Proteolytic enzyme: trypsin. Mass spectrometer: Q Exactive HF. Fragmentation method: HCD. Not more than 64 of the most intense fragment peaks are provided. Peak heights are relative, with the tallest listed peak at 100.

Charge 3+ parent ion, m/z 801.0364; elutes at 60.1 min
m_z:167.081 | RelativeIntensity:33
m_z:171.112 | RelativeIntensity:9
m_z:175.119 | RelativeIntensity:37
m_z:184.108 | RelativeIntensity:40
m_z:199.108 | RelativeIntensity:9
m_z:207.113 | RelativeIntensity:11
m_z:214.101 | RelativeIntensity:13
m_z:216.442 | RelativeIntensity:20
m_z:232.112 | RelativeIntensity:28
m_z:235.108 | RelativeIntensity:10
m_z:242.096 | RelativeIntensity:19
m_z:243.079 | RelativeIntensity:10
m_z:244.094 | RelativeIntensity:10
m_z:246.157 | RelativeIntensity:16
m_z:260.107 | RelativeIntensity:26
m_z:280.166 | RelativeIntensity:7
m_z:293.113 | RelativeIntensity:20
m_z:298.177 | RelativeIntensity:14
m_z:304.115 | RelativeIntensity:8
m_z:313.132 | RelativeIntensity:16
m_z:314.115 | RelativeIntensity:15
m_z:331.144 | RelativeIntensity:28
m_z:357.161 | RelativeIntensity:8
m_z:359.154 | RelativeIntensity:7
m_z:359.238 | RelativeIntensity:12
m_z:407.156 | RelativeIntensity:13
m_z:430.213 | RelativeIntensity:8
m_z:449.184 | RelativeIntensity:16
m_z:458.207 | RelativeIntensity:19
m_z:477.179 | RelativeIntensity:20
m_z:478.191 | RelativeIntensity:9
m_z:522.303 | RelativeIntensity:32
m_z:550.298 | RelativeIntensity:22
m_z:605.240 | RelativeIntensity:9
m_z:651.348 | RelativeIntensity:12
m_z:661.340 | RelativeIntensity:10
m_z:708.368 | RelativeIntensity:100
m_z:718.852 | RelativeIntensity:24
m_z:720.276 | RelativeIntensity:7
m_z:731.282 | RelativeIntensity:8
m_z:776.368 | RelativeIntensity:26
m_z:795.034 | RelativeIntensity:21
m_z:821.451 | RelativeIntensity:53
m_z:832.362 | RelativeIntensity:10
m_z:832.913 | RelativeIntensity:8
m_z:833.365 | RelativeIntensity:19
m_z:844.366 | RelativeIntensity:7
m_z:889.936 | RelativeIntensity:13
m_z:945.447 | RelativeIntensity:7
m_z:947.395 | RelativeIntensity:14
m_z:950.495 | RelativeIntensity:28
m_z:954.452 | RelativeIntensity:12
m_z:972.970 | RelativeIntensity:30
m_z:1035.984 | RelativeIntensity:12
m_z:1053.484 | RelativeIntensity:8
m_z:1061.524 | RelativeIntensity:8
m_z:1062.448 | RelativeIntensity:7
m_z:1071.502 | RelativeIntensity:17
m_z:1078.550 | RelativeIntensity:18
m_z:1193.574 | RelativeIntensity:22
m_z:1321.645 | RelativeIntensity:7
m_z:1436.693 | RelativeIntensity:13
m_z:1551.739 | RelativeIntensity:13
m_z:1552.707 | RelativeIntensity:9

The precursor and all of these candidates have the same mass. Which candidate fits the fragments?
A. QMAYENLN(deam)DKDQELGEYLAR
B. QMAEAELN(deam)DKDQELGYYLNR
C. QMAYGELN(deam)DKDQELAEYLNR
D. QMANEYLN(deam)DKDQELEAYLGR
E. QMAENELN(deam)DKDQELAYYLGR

QMAYENLN(deam)DKDQELGEYLAR, choice A. For the b and y ions, the match counts are 22 for A, 5 for B, 6 for C, 17 for D and 6 for E.

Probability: 0.99
Peak assignments: 171.112 int(LG); 175.119 y1; 207.113 int(AY-CO); 232.112 a2; 235.108 int(AY); 242.096 b2-H2O; 243.079 b2-NH3; 244.094 int(EN); 246.157 y2; 260.107 b2; 293.113 int(YE); 313.132 b3-H2O; 314.115 b3-NH3; 331.144 b3; 359.154 int(N(deam)DK); 359.238 y3; 407.156 int(YEN); 477.179 b4-NH3; 478.191 int(AYEN); 522.303 y4; 605.240 b5-H2O; 651.348 y5; 661.340 y11++; 708.368 y6; 718.852 y12++; 776.368 y13++; 795.034 p-H2O+++; 821.451 y7; 832.362 b7-H2O; 832.913 y14++; 889.936 y15++; 945.447 y16-H2O++; 947.395 b8-H2O; 950.495 y8; 954.452 y16++; 1035.984 y17++; 1061.524 y9-NH3; 1071.502 y18++; 1078.550 y9; 1193.574 y10; 1436.693 y12; 1551.739 y13